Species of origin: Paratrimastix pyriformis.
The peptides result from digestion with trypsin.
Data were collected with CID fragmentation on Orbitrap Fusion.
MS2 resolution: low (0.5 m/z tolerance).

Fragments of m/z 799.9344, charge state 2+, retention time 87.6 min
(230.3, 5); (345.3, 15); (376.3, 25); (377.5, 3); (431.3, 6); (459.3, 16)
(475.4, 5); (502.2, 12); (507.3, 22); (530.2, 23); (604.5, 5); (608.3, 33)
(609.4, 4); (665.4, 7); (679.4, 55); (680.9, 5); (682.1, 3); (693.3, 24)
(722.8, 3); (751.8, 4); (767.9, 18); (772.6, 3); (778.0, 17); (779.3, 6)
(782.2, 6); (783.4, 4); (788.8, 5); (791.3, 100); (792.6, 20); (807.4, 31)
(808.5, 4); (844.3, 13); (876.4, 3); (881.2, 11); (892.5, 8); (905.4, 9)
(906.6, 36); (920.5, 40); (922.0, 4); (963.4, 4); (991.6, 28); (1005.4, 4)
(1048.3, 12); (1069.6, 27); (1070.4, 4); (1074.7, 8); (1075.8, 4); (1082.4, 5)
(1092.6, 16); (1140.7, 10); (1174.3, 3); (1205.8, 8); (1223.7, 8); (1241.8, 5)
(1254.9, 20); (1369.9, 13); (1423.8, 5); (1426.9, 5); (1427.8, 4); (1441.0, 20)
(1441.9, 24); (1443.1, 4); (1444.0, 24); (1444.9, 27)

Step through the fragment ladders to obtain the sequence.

Precursor m/z = 799.9344, charge = 2+, neutral mass = 1597.854 Da.

The y series is read from the C-terminus and starts from water plus a proton (19.018):
y1 376.3: +357.3 = K(+229.16)
y2 507.3: +131.0 = M
y3 608.3: +101.0 = T
y4 679.4: +71.1 = A
y5 792.6: +113.2 = L/I
y6 906.6: +114.0 = N
y7 1069.6: +163.0 = Y
y8 1140.7: +71.1 = A
y9 1254.9: +114.2 = N
The whole peptide (MH+) lies 344.0 above the last y ion, matching D with the terminal +229.16

The b series goes from the N-terminus, and its starting value is a proton (1.007):
b1 345.3: +344.3 = D with the terminal +229.16
b2 459.3: +114.0 = N
b3 530.2: +70.9 = A
b4 693.3: +163.1 = Y
b5 807.4: +114.1 = N
b6 920.5: +113.1 = L/I
b7 991.6: +71.1 = A
b8 1092.6: +101.0 = T
b9 1223.7: +131.1 = M
The whole peptide (MH+ - H2O) lies 357.2 above the last b ion, matching K(+229.16)

The matching sequence is [+229.1629]-DNAYNIATMK[+229.1629], which has a calculated mass of 1597.854 Da. These steps cannot tell L from I.

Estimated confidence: almost certain, 99%
Marked peaks: 376.3 [y1+], 507.3 [y2+], 608.3 [y3+], 679.4 [y4+], 792.6 [y5+], 906.6 [y6+], 1069.6 [y7+], 1140.7 [y8+], 1254.9 [y9+], 345.3 [b1+], 459.3 [b2+], 530.2 [b3+], 693.3 [b4+], 807.4 [b5+], 920.5 [b6+], 991.6 [b7+], 1092.6 [b8+], 1223.7 [b9+], 1074.7 [b8-H2O+], 1205.8 [b9-H2O+], 431.3 [a2+], 502.2 [a3+], 665.4 [a4+], 779.3 [a5+], 892.5 [a6+], 791.3 [precursor-H2O++], 377.5 [y1+ 13C], 609.4 [y3+ 13C], 808.5 [b5+ 13C], 1075.8 [b8-H2O+ 13C]